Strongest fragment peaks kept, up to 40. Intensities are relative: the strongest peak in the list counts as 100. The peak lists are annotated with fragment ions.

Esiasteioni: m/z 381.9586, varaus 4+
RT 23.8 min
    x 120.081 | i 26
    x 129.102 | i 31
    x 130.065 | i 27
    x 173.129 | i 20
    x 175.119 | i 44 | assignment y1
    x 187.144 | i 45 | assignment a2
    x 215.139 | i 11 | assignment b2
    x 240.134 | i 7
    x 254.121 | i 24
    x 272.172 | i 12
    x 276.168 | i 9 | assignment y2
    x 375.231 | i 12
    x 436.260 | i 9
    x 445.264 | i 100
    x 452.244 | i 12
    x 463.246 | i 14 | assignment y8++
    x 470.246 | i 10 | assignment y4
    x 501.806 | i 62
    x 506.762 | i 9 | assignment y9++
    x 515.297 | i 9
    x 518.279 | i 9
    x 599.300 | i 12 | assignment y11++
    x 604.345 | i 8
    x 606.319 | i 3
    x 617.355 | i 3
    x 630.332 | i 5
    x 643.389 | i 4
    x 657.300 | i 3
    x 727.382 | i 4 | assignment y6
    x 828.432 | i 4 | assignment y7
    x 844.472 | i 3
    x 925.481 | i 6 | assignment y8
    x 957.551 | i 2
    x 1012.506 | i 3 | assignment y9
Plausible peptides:
1) ITIGQSPTEKGHTR, probability 99%
Mods: none | Molecular formula: C64H109N21O22 | Mass error: -0.2 ppm | Backbone bonds with an ion: 9 of 13 | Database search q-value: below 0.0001 | Measured neutral mass: 1523.805 Da | Residues whose order the peaks leave open: I1-T2, G4-Q5, E9-K10, G11-H12

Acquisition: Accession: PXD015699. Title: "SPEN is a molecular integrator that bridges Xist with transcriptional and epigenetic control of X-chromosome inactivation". The sample derives from Mus musculus. The study asks how the Xist-binding protein SPEN mediates gene silencing during X-chromosome loss of activity in mouse embryos and embryonic stem cells. Proteomics after GFP-trap pull-down from nuclear extracts was used to identify protein partners of SPEN's SPOC domain. Conditions of this sample: material: nuclear extract; extract: GFP-trap immunoprecipitate. Enzyme used for proteolysis: trypsin. Fragment spectra were generated by HCD and measured on Q Exactive HF-X.